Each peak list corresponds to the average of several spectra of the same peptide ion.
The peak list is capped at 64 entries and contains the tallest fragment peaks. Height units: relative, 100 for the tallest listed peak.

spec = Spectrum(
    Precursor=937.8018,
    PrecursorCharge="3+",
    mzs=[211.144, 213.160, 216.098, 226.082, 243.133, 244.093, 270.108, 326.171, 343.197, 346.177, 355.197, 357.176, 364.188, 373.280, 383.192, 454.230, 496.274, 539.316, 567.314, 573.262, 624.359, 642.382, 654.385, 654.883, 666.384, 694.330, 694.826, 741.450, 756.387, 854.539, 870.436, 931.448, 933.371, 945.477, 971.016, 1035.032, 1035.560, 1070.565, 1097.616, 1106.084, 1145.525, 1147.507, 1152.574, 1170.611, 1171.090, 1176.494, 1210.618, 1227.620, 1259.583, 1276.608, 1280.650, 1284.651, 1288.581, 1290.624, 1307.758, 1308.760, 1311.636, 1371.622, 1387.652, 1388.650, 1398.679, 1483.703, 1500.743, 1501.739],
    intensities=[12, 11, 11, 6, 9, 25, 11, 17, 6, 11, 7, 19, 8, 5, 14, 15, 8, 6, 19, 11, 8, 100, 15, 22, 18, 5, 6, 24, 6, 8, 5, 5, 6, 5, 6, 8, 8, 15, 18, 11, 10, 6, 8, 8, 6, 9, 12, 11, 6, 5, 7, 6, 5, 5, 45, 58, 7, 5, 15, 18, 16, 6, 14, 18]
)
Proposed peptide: NELN[Deamidated]EAAETLANFLKDDANIHAIQR
Conf.: 0.85
PTMs: deamidation on N4 | Intensity explained: 16% | Species: Escherichia coli
Peak annotations:
| m/z | ion |
|---|---|
| 624.359 | y5 |
| 1152.574 | y10 |
| 1280.650 | y11 |
| 1035.032 | y18(2+) |
| 1070.565 | y19(2+) |
| 1106.084 | y20(2+) |
| 1170.611 | y21(2+) |
| 1284.651 | y23(2+) |
| 244.093 | b2 |
| 357.176 | b3 |
| 226.082 | b2-H2O |
| 216.098 | a2 |

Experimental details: The sample was prepared from Escherichia coli. The fragments were produced by HCD.